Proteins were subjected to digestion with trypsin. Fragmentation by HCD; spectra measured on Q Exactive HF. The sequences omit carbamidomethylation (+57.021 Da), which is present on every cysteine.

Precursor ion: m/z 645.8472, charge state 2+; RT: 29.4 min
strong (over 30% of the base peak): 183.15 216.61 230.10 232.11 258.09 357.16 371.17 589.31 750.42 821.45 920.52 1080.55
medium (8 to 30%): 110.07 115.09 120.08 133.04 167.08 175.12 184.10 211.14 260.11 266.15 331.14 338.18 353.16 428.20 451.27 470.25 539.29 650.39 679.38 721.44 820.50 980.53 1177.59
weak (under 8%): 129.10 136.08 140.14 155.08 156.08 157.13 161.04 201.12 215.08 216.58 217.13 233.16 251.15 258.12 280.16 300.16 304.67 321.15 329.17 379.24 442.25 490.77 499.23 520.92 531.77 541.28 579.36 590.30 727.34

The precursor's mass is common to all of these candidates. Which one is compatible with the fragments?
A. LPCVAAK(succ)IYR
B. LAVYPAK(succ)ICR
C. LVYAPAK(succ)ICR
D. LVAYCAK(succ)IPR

Option A: LPCVAAK(succ)IYR.

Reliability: high
Annotated peaks:
imm. C(cam)	133.04
imm. Y	136.08
y1	175.12
a2	183.15
b2	211.14
internal PC-CO	230.10
internal CV-CO	232.11
internal PC	258.09
internal CV	260.11
y2-NH3	321.15
internal CVA	331.14
y2	338.18
b3-H2O	353.16
internal PCV	357.16
b3	371.17
internal PCVA	428.20
a4	442.25
y3	451.27
b4	470.25
internal PCVAA	499.23
b5	541.28
y9 2+	589.31
y4	679.38
internal PCVAAK(succ)	727.34
y5	750.42
y6	821.45
y7	920.52
y8	1080.55
y9	1177.59